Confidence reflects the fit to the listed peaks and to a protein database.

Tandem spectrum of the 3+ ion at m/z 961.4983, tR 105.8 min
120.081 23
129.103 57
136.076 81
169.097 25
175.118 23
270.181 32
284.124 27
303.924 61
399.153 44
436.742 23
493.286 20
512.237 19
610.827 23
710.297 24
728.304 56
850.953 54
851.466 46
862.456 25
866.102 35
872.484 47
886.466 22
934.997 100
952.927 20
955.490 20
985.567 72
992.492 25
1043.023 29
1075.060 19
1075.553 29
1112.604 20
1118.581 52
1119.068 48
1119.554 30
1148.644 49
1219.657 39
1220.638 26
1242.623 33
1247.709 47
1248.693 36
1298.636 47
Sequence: GVLETFSGTETNKIWPHVYSFLQTK
Assignment confidence: very likely, 90%
Modified residues: none
Calculated monoisotopic mass: 2881.4650 Da
Explained intensity: 30%
Backbone bonds with an ion: 6 of 24
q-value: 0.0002
Source protein: GTP:AMP phosphotransferase AK3, mitochondrial (Ak3, Q9WTP7)
Order taken from the database: G1-L3, T5-F6, G8-W15, P16-V18, Y19-K25
Peaks accounted for:
ion	m/z
Imm-F	120.081
a2	129.103
Imm-Y	136.076
b3	270.181
y7	886.466
precursor-H2O+++	955.490
y18++	1075.060
y18++ 13C	1075.553
y19++	1118.581
y10	1219.657
y21++	1242.623
y22-NH3++	1298.636

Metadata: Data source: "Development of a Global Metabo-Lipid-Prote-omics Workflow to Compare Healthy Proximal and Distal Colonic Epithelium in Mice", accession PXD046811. The sample comes from Mus musculus. Conditions of this sample: genotype: wild type; health: healthy. Proteins were subjected to digestion with trypsin. MS/MS on Q Exactive HF-X, fragmentation by HCD.